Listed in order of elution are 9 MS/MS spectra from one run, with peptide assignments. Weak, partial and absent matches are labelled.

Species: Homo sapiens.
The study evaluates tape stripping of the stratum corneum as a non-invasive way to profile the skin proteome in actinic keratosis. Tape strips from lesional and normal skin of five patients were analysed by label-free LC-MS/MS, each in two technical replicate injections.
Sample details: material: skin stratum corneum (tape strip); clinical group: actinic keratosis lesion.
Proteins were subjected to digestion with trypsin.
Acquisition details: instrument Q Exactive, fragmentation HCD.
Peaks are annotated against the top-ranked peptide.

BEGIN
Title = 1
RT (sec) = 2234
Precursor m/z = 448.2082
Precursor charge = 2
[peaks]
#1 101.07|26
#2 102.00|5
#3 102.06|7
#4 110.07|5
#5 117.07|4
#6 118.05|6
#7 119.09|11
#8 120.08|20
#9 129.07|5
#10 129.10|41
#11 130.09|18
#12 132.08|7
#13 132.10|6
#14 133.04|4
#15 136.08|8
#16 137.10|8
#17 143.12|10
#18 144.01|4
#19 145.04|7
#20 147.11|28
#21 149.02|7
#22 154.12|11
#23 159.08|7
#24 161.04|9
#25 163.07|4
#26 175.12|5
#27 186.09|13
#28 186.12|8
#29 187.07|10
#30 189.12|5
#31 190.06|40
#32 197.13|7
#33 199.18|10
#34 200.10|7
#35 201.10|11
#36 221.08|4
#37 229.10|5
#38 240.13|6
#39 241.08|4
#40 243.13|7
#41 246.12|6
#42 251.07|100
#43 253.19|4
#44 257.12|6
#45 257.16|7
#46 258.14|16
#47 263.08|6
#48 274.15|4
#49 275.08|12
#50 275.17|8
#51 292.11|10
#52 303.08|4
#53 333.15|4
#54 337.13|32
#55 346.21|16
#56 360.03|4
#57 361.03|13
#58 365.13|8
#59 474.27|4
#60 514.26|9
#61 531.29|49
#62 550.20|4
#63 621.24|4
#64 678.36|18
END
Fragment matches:
| m/z | ion |
|---|---|
| 147.11 | y1 |
| 275.17 | y2 |
| 346.21 | y3 |
| 474.27 | y4 |
| 531.29 | y5 |
| 678.36 | y6 |
| 365.13 | b2 |
| 550.20 | b4 |
| 621.24 | b5 |
| 129.10 | y1-H2O |
| 130.09 | y1-NH3 |
| 257.16 | y2-H2O |
| 258.14 | y2-NH3 |
| 514.26 | y5-NH3 |
| 190.06 | a1 |
| 337.13 | a2 |
| 257.12 | internal GQA |
| 333.15 | internal FGQ |
| 101.07 | imm. Q |
| 120.08 | imm. F |
| 133.04 | imm. C(cam) |
ID: (cam)-C(cam)FGQAQK
ID confidence: likely, 75%
Competing matches: none

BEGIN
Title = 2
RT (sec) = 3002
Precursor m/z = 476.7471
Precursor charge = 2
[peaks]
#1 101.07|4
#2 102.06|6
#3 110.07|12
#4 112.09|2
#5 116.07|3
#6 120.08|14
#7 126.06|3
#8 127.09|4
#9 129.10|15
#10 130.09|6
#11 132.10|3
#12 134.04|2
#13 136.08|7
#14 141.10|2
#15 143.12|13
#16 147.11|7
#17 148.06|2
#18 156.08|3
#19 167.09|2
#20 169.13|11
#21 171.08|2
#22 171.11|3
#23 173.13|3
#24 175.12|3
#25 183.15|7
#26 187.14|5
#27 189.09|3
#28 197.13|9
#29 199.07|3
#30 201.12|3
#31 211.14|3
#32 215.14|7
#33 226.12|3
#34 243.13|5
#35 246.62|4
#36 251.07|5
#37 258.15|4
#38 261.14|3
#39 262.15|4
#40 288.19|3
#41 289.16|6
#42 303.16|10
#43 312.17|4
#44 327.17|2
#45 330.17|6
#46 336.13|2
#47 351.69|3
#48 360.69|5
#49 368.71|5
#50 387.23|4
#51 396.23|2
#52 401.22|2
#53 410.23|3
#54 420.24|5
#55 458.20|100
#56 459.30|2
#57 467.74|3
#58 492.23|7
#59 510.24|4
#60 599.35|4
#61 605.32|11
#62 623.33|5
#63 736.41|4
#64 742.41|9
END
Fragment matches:
| m/z | ion |
|---|---|
| 134.04 | y1 |
| 330.17 | y3 |
| 599.35 | y5 |
| 736.41 | y6 |
| 368.71 | y6^2+ |
| 510.24 | b4 |
| 623.33 | b5 |
| 312.17 | b5^2+ |
| 360.69 | b6^2+ |
| 410.23 | b7^2+ |
| 199.07 | b2-H2O |
| 336.13 | b3-H2O |
| 492.23 | b4-H2O |
| 246.62 | b4-H2O^2+ |
| 605.32 | b5-H2O |
| 303.16 | b5-H2O^2+ |
| 351.69 | b6-H2O^2+ |
| 401.22 | b7-H2O^2+ |
| 102.06 | a1 |
| 189.09 | a2 |
| 467.74 | precursor-H2O^2+ |
| 110.07 | imm. H |
| 112.09 | imm. R-NH3 |
ID: ESHRLPVD
ID confidence: near certain, 99%
Competing matches: none
Calculated monoisotopic mass: 951.4774 Da

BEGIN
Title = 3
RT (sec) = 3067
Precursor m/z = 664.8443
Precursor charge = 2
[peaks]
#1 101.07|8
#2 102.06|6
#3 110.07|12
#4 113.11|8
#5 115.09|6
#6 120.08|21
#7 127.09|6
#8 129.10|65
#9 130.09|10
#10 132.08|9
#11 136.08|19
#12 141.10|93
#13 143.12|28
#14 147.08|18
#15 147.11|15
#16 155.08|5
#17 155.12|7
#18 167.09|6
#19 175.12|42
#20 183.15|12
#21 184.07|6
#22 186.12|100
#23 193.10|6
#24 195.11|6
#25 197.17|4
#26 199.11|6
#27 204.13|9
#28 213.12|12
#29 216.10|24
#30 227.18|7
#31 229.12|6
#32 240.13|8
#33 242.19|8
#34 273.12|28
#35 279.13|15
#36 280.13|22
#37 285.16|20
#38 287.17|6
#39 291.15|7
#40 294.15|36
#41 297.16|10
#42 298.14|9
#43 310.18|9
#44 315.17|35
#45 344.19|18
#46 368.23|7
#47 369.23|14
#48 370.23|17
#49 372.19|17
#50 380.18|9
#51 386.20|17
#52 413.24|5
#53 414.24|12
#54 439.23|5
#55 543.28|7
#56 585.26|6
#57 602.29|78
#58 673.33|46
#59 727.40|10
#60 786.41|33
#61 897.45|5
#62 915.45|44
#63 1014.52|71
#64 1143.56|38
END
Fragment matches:
| m/z | ion |
|---|---|
| 175.12 | y1 |
| 602.29 | y6 |
| 673.33 | y7 |
| 786.41 | y8 |
| 915.45 | y9 |
| 1014.52 | y10 |
| 1143.56 | y11 |
| 186.12 | b1 |
| 315.17 | b2 |
| 414.24 | b3 |
| 543.28 | b4 |
| 727.40 | b6 |
| 273.12 | y2-NH3 |
| 585.26 | y6-NH3 |
| 897.45 | y9-H2O |
| 297.16 | b2-H2O |
| 298.14 | b2-NH3 |
| 287.17 | a2 |
| 127.09 | internal PG-CO |
| 155.08 | internal PG |
| 216.10 | internal GAS |
| 229.12 | internal EV |
| 413.24 | internal VELA |
| 102.06 | imm. E |
ID: (cam)-KEVELAPGASDR
ID confidence: very likely, 85%
Competing matches: none
Calculated monoisotopic mass: 1327.6732 Da

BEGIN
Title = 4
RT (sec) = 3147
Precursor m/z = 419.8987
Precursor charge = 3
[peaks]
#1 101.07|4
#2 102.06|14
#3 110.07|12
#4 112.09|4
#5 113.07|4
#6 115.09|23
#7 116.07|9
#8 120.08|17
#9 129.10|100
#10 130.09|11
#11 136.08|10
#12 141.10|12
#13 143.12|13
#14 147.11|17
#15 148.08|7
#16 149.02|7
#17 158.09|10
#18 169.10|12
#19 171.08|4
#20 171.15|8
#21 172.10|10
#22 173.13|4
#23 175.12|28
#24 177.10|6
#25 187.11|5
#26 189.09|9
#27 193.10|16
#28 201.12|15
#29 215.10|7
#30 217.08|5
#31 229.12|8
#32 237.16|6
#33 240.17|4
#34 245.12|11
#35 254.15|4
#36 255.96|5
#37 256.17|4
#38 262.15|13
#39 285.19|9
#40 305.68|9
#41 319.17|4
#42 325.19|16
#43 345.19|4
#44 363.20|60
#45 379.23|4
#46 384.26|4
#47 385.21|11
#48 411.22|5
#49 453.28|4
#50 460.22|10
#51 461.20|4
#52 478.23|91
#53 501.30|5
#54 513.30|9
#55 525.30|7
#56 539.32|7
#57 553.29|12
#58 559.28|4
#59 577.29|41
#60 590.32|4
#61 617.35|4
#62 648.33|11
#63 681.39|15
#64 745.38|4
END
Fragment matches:
| m/z | ion |
|---|---|
| 175.12 | y1 |
| 262.15 | y2 |
| 363.20 | y3 |
| 478.23 | y4 |
| 577.29 | y5 |
| 648.33 | y6 |
| 745.38 | y7 |
| 285.19 | b2 |
| 384.26 | b3 |
| 513.30 | b4 |
| 305.68 | b5^2+ |
| 681.39 | b6 |
| 158.09 | y1-NH3 |
| 245.12 | y2-NH3 |
| 345.19 | y3-H2O |
| 460.22 | y4-H2O |
| 461.20 | y4-NH3 |
| 559.28 | y5-H2O |
| 129.10 | a1 |
| 141.10 | internal PA-CO |
| 169.10 | internal PA |
| 171.08 | internal TS-H2O |
| 187.11 | internal VD-CO |
| 189.09 | internal TS |
| 201.12 | internal VE-CO |
| 215.10 | internal VD |
| 217.08 | internal DT |
| 229.12 | internal VE |
| 102.06 | imm. E |
| 112.09 | imm. R-NH3 |
ID: (cam)-VKVEPAVDTSR
ID confidence: likely, 75%
Competing matches: none

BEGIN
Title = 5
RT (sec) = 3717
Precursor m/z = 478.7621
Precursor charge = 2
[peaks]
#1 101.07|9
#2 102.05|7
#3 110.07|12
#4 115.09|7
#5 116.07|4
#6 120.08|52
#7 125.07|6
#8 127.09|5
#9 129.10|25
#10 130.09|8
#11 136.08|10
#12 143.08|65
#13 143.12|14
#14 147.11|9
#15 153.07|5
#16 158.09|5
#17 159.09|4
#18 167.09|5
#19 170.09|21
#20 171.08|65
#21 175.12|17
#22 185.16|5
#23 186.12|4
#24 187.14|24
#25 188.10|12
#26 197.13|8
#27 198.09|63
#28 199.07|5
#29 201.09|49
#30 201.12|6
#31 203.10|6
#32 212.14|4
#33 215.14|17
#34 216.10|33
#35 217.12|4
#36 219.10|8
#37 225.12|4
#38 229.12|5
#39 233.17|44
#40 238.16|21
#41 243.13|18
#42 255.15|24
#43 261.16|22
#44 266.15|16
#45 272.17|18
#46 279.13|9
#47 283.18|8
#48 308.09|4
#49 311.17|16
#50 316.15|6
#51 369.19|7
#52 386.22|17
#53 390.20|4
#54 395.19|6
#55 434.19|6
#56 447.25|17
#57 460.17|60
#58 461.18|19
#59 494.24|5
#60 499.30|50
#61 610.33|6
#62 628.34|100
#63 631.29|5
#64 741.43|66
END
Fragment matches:
| m/z | ion |
|---|---|
| 175.12 | y1 |
| 272.17 | y2 |
| 386.22 | y3 |
| 499.30 | y4 |
| 628.34 | y5 |
| 741.43 | y6 |
| 216.10 | b2 |
| 158.09 | y1-NH3 |
| 255.15 | y2-NH3 |
| 369.19 | y3-NH3 |
| 610.33 | y5-H2O |
| 198.09 | b2-H2O |
| 311.17 | b3-H2O |
| 188.10 | a2 |
| 102.05 | imm. E |
ID: (cam)-GTIEINPR
ID confidence: likely, 70%
Competing matches: none

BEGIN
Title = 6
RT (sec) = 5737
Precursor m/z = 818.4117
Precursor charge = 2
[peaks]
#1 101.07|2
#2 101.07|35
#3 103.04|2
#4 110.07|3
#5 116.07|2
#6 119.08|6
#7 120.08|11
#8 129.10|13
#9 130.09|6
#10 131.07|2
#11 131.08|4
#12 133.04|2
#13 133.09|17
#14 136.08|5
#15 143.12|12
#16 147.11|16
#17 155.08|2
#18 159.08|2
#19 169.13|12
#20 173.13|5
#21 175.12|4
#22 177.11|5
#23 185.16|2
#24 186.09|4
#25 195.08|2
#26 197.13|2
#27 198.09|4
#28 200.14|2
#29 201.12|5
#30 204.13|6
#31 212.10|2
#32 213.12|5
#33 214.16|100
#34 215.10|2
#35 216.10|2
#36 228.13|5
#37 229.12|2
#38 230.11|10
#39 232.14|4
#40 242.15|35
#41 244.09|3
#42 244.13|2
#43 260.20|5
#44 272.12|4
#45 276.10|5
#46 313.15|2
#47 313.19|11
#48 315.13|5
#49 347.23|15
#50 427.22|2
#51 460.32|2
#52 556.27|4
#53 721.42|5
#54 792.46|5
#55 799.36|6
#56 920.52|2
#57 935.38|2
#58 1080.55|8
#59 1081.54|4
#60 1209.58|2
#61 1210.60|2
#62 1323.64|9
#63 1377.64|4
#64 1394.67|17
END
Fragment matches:
| m/z | ion |
|---|---|
| 147.11 | y1 |
| 260.20 | y2 |
| 347.23 | y3 |
| 460.32 | y4 |
| 721.42 | y6 |
| 792.46 | y7 |
| 920.52 | y8 |
| 1080.55 | y9 |
| 1209.58 | y10 |
| 1323.64 | y11 |
| 1394.67 | y12 |
| 242.15 | b2 |
| 313.19 | b3 |
| 427.22 | b4 |
| 556.27 | b5 |
| 129.10 | y1-H2O |
| 130.09 | y1-NH3 |
| 1377.64 | y12-NH3 |
| 101.07 | a1 |
| 214.16 | a2 |
| 173.13 | internal IS-CO |
| 186.09 | internal AN |
| 201.12 | internal IS |
| 216.10 | internal NE-CO |
| 244.09 | internal NE |
| 315.13 | internal ANE |
| 120.08 | imm. F |
| 133.04 | imm. C(cam) |
ID: (cam)-AIANEC(cam)QANFISIK
ID confidence: likely, 65%
Competing matches: none

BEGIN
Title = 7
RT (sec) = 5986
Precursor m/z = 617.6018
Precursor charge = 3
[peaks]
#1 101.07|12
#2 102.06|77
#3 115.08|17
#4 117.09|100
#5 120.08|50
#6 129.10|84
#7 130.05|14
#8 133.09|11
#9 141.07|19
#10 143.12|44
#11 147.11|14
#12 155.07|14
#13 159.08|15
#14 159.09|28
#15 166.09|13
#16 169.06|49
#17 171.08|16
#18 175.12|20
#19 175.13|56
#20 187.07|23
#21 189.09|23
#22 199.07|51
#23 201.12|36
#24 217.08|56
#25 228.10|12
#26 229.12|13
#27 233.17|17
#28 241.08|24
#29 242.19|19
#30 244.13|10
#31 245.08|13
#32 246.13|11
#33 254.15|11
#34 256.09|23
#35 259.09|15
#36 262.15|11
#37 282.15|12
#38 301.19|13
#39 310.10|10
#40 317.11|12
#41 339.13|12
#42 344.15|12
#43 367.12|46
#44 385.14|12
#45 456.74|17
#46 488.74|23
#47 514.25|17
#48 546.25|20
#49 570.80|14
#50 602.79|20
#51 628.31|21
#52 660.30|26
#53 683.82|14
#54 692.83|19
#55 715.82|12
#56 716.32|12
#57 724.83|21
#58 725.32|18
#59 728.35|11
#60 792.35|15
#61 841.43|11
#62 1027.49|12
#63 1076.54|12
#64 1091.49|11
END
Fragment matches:
| m/z | ion |
|---|---|
| 175.12 | y1 |
| 792.35 | y5 |
| 488.74 | y7^2+ |
| 1091.49 | y8 |
| 546.25 | y8^2+ |
| 602.79 | y9^2+ |
| 660.30 | y10^2+ |
| 724.83 | y11^2+ |
| 187.07 | b2 |
| 728.35 | y5-CH4SO |
| 841.43 | y6-CH4SO |
| 456.74 | y7-CH4SO^2+ |
| 514.25 | y8-CH4SO^2+ |
| 570.80 | y9-CH4SO^2+ |
| 628.31 | y10-CH4SO^2+ |
| 692.83 | y11-CH4SO^2+ |
| 715.82 | y11-H2O^2+ |
| 716.32 | y11-NH3^2+ |
| 169.06 | b2-H2O |
| 256.09 | b3-H2O |
| 385.14 | b4-H2O |
| 102.06 | a1 |
| 159.08 | a2 |
| 344.15 | internal DLD |
| 120.08 | imm. F |
ID: EGSEEDLDALEH(cam)M(ox)FR
ID confidence: toss-up, 60%
Competing matches: EGSEEDLDALE(cam)HM(ox)FR - long shot, 15%
Localization is not certain.

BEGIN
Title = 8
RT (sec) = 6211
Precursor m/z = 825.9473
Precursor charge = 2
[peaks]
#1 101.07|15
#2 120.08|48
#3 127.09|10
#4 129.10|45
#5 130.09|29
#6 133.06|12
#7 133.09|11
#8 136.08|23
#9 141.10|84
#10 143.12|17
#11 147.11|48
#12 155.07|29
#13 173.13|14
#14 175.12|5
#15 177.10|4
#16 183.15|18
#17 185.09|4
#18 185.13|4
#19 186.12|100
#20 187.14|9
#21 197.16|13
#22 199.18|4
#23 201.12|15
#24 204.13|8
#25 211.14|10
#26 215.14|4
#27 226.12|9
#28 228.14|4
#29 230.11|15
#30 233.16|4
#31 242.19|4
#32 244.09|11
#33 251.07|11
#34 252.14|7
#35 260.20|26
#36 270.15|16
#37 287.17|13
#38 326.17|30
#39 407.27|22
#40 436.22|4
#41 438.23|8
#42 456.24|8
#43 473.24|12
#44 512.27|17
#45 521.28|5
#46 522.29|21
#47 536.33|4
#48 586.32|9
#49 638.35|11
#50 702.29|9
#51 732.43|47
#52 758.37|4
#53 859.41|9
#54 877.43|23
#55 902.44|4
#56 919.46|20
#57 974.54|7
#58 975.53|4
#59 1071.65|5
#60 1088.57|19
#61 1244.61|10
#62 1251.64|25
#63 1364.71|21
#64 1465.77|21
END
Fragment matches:
| m/z | ion |
|---|---|
| 147.11 | y1 |
| 260.20 | y2 |
| 407.27 | y3 |
| 522.29 | y4 |
| 732.43 | y6 |
| 974.54 | y8 |
| 1088.57 | y9 |
| 1251.64 | y10 |
| 1364.71 | y11 |
| 1465.77 | y12 |
| 186.12 | b1 |
| 287.17 | b2 |
| 919.46 | b7 |
| 1244.61 | b10 |
| 129.10 | y1-H2O |
| 130.09 | y1-NH3 |
| 242.19 | y2-H2O |
| 270.15 | b2-NH3 |
| 902.44 | b7-NH3 |
| 183.15 | internal PI-CO |
| 187.14 | internal TL-CO |
| 211.14 | internal PI |
| 215.14 | internal TL |
| 226.12 | internal QP |
| 326.17 | internal PID |
| 473.24 | internal PIDF |
| 586.32 | internal PIDFL |
| 101.07 | imm. Q |
| 120.08 | imm. F |
| 136.08 | imm. Y |
ID: (cam)-KTLYNNQPIDFLK
ID confidence: very likely, 85%
Competing matches: none
Calculated monoisotopic mass: 1649.8777 Da

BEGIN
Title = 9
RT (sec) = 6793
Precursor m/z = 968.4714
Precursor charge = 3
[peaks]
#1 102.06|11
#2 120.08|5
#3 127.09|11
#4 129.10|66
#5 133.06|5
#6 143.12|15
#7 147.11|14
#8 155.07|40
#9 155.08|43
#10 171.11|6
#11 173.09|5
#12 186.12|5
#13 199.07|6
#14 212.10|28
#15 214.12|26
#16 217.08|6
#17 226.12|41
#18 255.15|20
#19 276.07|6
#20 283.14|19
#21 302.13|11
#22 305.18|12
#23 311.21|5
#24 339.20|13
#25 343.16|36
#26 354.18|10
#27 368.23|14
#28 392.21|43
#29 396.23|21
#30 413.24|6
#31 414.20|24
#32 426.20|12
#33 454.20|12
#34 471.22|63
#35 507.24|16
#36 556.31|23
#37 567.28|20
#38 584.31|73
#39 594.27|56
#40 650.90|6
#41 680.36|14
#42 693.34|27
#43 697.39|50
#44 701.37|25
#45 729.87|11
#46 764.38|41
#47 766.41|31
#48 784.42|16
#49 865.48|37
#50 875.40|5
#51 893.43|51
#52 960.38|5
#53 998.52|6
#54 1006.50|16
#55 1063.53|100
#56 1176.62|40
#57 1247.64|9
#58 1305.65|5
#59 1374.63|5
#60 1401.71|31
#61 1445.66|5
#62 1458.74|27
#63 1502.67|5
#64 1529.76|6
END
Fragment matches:
| m/z | ion |
|---|---|
| 147.11 | y1 |
| 305.18 | y3 |
| 392.21 | y4 |
| 507.24 | y5 |
| 594.27 | y6 |
| 693.34 | y7 |
| 764.38 | y8 |
| 893.43 | y9 |
| 1006.50 | y10 |
| 1063.53 | y11 |
| 1176.62 | y12 |
| 1247.64 | y13 |
| 1401.71 | y15 |
| 701.37 | y15^2+ |
| 1458.74 | y16 |
| 729.87 | y16^2+ |
| 1529.76 | y17 |
| 214.12 | b2 |
| 343.16 | b3 |
| 414.20 | b4 |
| 471.22 | b5 |
| 584.31 | b6 |
| 697.39 | b7 |
| 784.42 | b8 |
| 998.52 | b10 |
| 1374.63 | b13 |
| 1445.66 | b14 |
| 1502.67 | b15 |
| 875.40 | y9-H2O |
| 766.41 | b8-H2O |
| 865.48 | b9-H2O |
| 129.10 | a1 |
| 186.12 | a2 |
| 556.31 | a6 |
| 127.09 | internal GP-CO |
| 143.12 | internal GL-CO |
| 155.08 | internal GP |
| 171.11 | internal GL |
| 199.07 | internal SE-H2O |
| 212.10 | internal GPG |
| 217.08 | internal SE |
| 226.12 | internal AGP |
| 276.07 | internal DC(cam) |
| 283.14 | internal AGPG |
| 302.13 | internal SVD |
| 339.20 | internal PGAL |
| 396.23 | internal PGALG |
| 102.06 | imm. E |
ID: (cam)-VGEAGLLSVDC(cam)SEAGPGALGLEAVSDSGTK
ID confidence: likely, 65%
Competing matches: none